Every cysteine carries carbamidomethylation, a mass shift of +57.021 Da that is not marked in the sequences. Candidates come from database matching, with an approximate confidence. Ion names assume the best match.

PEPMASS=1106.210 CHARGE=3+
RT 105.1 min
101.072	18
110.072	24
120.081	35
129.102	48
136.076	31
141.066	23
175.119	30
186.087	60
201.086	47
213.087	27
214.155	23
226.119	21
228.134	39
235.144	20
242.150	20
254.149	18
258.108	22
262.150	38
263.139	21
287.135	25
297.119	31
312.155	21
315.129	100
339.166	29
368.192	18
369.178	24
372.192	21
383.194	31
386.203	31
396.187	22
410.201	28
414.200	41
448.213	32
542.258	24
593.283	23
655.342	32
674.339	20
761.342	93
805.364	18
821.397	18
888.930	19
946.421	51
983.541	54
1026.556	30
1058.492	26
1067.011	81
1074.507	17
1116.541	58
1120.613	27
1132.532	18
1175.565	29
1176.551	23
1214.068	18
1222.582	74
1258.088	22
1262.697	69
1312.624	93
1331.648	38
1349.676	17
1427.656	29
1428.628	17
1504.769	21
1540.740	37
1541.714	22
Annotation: 175.119: y1, 262.150: y2, 448.213: y4, 761.342: y7, 946.421: y9, 1074.507: y10, 1175.565: y11, 1312.624: y12, 1427.656: y13, 1067.011: y19²⁺, 1116.541: y20²⁺, 1222.582: y22²⁺, 1258.088: y23²⁺, 1331.648: y24²⁺, 186.087: b3, 315.129: b4, 414.200: b5, 542.258: b6, 655.342: b7, 1540.740: b15, 888.930: b17²⁺, 1058.492: y19-NH3²⁺, 1214.068: y22-NH3²⁺, 297.119: b4-H2O, 396.187: b5-H2O, 287.135: a4, 386.203: a5, 201.086: int(AE), 213.087: int(PD), 214.155: int(QI-CO), 226.119: int(PQ), 228.134: int(VQ), 242.150: int(QI), 258.108: int(GAE), 312.155: int(PDV), 383.194: int(APDV), 593.283: int(PQMHV), 101.072: immonium Q, 110.072: immonium H, 120.081: immonium F
Peptide: GGAEVQIFAPDVPQMHVIDHTKGQPSEGESR, probability 0.99
Elemental formula: C142H222N42O48S
Calculated mass: 3315.5942 Da
Explained intensity: 70%
Protein match: Glutamine amidotransferase-like class 1 domain-containing protein 3, mitochondrial (GATD3, P0DPI2)
Residues: 73-103
Residues the ladder does not order: G1-A3, P10-D11, P13-M15, H16-V17, G23-Q24, P25-E27, G28-E29

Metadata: In terms of species, the sample is from Homo sapiens. Cultured ZR-75-1 cells fractionated into cytoplasmic fraction, proteins digested with trypsin, label-free LC-MS/MS on a Q Exactive; duplicate injections per sample. The digestion used trypsin. The experiment used HCD for fragmentation.